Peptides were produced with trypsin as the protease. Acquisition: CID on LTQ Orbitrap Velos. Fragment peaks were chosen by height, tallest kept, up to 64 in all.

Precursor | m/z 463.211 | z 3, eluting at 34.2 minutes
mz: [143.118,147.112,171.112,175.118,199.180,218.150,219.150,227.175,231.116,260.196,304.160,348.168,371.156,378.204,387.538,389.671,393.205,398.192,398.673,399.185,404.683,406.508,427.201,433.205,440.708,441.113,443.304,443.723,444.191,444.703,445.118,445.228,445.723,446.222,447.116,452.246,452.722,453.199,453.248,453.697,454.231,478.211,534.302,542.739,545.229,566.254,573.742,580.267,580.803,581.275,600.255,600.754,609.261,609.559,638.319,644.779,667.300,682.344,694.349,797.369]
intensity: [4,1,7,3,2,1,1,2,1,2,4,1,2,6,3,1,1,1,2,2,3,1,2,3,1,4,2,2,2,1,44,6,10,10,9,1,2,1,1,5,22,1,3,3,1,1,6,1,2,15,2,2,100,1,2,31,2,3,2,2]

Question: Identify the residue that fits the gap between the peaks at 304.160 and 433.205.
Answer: The gap is 129.045, which matches glutamate (E), residue mass 129.043.

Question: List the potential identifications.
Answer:
#1 VAAGHEQDFEER (99%)

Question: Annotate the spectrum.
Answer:
| m/z | ion |
|---|---|
| 175.118 | y1 |
| 304.160 | y2 |
| 433.205 | y3 |
| 580.267 | y4 |
| 545.229 | y8 2+ |
| 573.742 | y9 2+ |
| 609.261 | y10 2+ |
| 406.508 | y10 3+ |
| 644.779 | y11 2+ |
| 171.112 | b2 |
| 404.683 | b8 2+ |
| 478.211 | b9 2+ |
| 542.739 | b10 2+ |
| 600.255 | y10-H2O 2+ |
| 600.754 | y10-NH3 2+ |
| 143.118 | a2 |